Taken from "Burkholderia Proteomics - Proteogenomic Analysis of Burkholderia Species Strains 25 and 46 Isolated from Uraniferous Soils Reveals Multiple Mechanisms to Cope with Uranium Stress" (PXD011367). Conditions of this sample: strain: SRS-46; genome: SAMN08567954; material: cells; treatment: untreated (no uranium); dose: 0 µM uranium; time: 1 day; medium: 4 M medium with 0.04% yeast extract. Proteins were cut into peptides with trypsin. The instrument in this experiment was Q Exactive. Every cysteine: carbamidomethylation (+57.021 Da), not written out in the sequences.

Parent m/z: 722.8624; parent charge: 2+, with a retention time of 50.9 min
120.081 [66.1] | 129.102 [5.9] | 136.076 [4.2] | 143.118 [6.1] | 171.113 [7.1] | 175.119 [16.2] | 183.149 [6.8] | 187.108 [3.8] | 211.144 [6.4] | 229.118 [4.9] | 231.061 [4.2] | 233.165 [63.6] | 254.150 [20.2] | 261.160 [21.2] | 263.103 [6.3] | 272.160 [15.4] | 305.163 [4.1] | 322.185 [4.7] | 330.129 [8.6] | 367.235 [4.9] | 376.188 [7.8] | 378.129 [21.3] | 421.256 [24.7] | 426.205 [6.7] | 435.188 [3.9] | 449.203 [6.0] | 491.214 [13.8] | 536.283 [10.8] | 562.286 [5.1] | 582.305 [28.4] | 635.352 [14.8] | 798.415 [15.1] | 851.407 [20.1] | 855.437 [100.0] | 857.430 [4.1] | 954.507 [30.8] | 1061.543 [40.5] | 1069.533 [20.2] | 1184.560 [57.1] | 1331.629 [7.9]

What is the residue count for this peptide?
Residue count: 12.

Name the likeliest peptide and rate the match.
LFDDVGYVDVFR
ID confidence: 0.99

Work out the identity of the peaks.
y1 175.119, y2 322.185, y3 421.256, y4 536.283, y5 635.352, y6 798.415, y7 855.437, y8 954.507, y9 1069.533, y10 1184.560, y11 1331.629, b2 261.160, b3 376.188, b4 491.214, y2-NH3 305.163, a2 233.165, internal-DD 231.061, internal-FD 263.103, internal-DDV 330.129, internal-FDD 378.129, internal-DVGY 435.188, immonium F 120.081, immonium Y 136.076

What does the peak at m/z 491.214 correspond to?
The ion observed at m/z 491.214 is b4. It represents the first 4 residues (LFDD), charge 1+.